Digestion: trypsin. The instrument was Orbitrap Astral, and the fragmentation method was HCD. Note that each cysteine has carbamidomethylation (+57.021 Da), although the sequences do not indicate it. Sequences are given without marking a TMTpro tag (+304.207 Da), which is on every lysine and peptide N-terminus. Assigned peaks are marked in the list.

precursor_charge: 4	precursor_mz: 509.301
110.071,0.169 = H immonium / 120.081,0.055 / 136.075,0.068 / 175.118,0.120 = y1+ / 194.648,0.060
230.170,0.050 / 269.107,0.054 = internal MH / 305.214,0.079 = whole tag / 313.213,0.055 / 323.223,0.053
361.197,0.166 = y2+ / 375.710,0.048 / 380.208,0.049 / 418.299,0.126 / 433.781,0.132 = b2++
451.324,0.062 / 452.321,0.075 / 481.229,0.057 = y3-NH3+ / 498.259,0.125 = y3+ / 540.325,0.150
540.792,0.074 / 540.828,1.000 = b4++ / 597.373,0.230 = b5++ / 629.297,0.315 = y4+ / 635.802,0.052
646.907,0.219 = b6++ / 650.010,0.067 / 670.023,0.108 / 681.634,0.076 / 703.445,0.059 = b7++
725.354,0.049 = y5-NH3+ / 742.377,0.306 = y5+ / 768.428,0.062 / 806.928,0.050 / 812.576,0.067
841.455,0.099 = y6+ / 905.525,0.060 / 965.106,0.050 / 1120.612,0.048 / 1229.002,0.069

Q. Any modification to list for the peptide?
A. The answer is no.

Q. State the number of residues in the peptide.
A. Number of residues: 11.

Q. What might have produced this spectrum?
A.
1. EKVDLVLMHWR: 0.99

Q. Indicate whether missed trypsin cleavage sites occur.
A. The chain stayed uncut after K2, which makes 1.